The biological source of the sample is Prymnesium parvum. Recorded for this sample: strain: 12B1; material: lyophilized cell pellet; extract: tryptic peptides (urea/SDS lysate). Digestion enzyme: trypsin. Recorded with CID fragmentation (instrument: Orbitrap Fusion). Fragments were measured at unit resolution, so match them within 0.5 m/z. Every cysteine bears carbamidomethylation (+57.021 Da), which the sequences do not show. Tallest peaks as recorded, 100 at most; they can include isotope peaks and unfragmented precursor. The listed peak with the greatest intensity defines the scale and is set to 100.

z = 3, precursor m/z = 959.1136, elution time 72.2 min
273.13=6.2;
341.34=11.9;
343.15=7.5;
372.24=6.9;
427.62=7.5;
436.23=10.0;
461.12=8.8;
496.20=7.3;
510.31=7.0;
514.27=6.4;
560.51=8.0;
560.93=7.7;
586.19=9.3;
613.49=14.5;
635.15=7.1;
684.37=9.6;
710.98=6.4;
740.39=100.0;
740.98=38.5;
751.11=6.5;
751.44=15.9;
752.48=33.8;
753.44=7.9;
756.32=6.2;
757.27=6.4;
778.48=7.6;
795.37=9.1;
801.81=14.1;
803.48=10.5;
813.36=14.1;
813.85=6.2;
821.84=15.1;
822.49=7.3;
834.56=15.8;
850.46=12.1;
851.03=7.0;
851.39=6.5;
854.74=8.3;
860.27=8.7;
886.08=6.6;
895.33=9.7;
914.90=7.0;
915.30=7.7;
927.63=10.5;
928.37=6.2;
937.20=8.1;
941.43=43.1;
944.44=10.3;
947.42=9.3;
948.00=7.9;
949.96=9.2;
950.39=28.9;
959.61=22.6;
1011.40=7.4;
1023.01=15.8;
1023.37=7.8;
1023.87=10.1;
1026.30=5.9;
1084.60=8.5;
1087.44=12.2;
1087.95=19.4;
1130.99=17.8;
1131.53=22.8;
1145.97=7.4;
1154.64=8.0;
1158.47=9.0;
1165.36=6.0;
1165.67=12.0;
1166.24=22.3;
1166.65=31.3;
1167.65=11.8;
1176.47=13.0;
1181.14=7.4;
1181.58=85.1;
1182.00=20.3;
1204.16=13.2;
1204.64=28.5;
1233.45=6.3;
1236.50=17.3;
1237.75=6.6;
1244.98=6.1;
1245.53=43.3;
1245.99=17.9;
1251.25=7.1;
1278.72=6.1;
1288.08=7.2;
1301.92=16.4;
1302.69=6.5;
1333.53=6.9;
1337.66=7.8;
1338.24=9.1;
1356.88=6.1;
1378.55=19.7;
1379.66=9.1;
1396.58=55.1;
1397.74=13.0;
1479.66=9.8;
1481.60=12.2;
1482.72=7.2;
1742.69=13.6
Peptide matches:
1. SNALQTSEESEGYPGPMGGMGARPQPVK (almost certain, 99%)
Modifications: none; Elemental formula: C120H191N35O43S2; Intensity explained: 40%; Bonds covered: 14 of 27; Source protein: Uncharacterized protein (AB1Y20_021242, A0AB34JJ15); Position in protein: 89-116; Residues whose order the peaks leave open: S1-N2, E9-S10, P14-G21, A22-R23, P24-Q25, P26-K28
What each peak is: 740.39 is y15^2, 1181.58 is y23^2, 1396.58 is b13, 1245.53 is y24^2, 1378.55 is b13-H2O, 1087.95 is y21^2, 1130.99 is y22^2, 1301.92 is y25^2, 1023.01 is y20^2, 834.56 is y8-H2O, 821.84 is y16^2, 1176.47 is b11, 1397.74 is b13 iso1, 850.46 is y17^2, 803.48 is a8, 1479.66 is y15, 684.37 is b7-H2O, 795.37 is y7, 1379.66 is b13-H2O iso1, 1158.47 is b11-H2O, 1154.64 is b23^2, 1337.66 is y26^2, 778.48 is y7-NH3, 343.15 is y3, 496.20 is b5-H2O, 914.90 is y18^2, 514.27 is b5, 1233.45 is b12, 273.13 is b3